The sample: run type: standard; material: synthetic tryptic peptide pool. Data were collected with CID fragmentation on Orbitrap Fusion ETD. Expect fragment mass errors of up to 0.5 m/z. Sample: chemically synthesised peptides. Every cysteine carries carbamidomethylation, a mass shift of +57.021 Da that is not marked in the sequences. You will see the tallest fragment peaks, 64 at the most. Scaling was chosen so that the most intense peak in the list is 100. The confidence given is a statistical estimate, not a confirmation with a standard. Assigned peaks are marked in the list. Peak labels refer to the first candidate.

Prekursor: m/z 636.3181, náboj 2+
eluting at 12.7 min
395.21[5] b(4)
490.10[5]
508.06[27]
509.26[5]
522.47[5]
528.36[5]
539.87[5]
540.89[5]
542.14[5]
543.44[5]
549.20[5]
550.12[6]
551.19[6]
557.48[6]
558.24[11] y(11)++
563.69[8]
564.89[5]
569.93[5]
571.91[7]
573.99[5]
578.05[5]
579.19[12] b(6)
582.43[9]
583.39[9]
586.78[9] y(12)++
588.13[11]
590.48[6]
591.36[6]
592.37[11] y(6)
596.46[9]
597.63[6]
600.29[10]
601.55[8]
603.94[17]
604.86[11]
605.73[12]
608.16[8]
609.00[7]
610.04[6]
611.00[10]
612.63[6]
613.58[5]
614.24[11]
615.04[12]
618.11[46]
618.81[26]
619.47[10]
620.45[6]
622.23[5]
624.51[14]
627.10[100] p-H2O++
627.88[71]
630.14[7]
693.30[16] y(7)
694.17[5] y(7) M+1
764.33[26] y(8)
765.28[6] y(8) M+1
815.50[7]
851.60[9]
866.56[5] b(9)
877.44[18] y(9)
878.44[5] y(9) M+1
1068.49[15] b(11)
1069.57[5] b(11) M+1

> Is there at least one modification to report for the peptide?
No reportable modification.

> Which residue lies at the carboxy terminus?
Lysine, i.e. K.

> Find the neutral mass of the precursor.
With 1.00728 as the proton mass, (m/z − 1.00728) × 2 = 1270.622 Da.

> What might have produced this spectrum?
VGTHLATGESDGK
Confidence: very strong, 99%